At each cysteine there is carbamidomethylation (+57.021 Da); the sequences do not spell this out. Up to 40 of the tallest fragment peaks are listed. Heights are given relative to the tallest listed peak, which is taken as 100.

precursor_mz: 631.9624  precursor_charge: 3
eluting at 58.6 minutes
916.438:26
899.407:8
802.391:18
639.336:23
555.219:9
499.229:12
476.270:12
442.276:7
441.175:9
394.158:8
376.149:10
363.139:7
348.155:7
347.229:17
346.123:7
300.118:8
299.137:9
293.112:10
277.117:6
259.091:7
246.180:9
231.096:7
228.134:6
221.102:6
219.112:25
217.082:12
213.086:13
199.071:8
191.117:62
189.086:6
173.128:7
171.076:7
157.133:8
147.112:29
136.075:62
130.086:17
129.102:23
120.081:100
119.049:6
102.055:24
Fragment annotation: 147.11 is y1, 246.18 is y2, 347.23 is y3, 476.27 is y4, 639.34 is y5, 802.39 is y6, 916.44 is y7, 219.11 is b2, 348.16 is b3, 129.10 is y1-H2O, 130.09 is y1-NH3, 899.41 is y7-NH3, 191.12 is a2, 171.08 is internal TS-H2O, 189.09 is internal TS, 199.07 is internal SE-H2O, 213.09 is internal ET-H2O, 217.08 is internal SE, 228.13 is internal LN, 231.10 is internal ET, 259.09 is internal EE, 277.12 is internal FE, 293.11 is internal YE, 346.12 is internal SEE, 376.15 is internal YET-H2O, 394.16 is internal YET, 441.18 is internal NYY, 102.06 is imm E, 120.08 is imm F, 136.08 is imm Y
Possible sequences:
* AFETSEEALNYYETVK, probability 99%
Formula: C85H124N18O31; Error: -1.4 ppm; Share of listed intensity explained: 88%; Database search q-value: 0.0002; Precursor neutral mass: 1892.865 Da; Order not shown by the fragments: A1-F2, T4-L9

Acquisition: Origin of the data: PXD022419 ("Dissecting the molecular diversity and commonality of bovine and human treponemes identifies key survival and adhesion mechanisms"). Sample conditions: material: cell pellet. Peptides were produced with trypsin as the protease. Instrument | Q Exactive.